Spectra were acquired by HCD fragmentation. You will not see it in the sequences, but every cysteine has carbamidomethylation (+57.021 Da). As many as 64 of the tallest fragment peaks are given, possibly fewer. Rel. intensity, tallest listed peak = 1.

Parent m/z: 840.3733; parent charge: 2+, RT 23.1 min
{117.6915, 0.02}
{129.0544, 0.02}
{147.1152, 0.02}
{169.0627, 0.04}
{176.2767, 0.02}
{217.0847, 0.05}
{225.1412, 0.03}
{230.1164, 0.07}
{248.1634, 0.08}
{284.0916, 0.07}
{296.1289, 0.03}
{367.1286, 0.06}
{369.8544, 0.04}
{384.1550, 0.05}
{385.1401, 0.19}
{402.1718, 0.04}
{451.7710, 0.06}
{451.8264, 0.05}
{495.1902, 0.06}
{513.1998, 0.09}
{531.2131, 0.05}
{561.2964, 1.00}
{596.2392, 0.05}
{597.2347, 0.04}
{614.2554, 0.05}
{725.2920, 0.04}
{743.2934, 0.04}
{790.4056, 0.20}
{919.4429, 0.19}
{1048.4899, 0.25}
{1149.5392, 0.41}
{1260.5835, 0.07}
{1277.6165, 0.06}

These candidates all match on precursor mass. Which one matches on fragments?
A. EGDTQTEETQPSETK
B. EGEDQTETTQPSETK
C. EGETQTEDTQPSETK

Answer: A, EGDTQTEETQPSETK. Matches (b and y ions) = 8 for A, 4 for B and 4 for C.

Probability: 0.99
Annotated peaks:
  561.2964 y5
  1149.5392 y10
  1048.4899 y9
  790.4056 y7
  385.1401 b4-18
  919.4429 y8
  513.1998 b5-18
  248.1634 y2
  1260.5835 y11-17
  230.1164 internal TQ
  284.0916 b3-18
  1277.6165 y11
  217.0847 internal DT
  531.2131 b5
  614.2554 b6-18
  743.2934 b7-18
  169.0627 b2-18
  147.1152 y1